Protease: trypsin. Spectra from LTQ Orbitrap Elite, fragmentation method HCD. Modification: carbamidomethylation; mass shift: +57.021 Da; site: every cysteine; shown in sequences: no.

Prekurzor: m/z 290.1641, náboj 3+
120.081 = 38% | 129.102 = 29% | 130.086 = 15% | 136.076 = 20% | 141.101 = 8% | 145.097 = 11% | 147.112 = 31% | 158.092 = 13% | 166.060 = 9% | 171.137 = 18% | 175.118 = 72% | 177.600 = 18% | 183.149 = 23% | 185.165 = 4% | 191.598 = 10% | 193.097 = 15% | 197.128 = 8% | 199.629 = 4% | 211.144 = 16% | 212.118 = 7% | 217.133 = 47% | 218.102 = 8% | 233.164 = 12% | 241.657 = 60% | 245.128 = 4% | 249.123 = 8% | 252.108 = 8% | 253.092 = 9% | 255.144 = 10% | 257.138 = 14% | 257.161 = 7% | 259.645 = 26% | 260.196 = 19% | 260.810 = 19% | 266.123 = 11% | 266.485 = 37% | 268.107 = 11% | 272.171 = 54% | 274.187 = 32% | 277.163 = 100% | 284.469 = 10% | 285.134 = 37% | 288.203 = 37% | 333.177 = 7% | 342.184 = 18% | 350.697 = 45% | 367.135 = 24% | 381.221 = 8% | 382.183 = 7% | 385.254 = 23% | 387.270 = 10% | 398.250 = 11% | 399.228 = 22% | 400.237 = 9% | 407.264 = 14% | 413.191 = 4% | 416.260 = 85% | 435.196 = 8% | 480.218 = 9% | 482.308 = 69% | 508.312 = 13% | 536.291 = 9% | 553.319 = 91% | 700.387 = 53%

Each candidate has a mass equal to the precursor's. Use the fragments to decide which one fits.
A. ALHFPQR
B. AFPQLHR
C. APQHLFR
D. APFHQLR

Selected: D, APFHQLR. b and y ions matched: 3 for A, 4 for B, 4 for C and 8 for D.

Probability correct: 99%
Peaks accounted for: 120.081 immonium F; 141.101 a_2; 158.092 y_1-NH3; 175.118 y_1; 266.485 y_6(3+); 277.163 y_4(2+); 288.203 y_2; 342.184 y_5-NH3(2+); 350.697 y_5(2+); 382.183 PFH internal; 398.250 y_3-H2O; 399.228 y_6(2+); 413.191 FHQ internal; 416.260 y_3; 536.291 y_4-NH3; 553.319 y_4; 700.387 y_5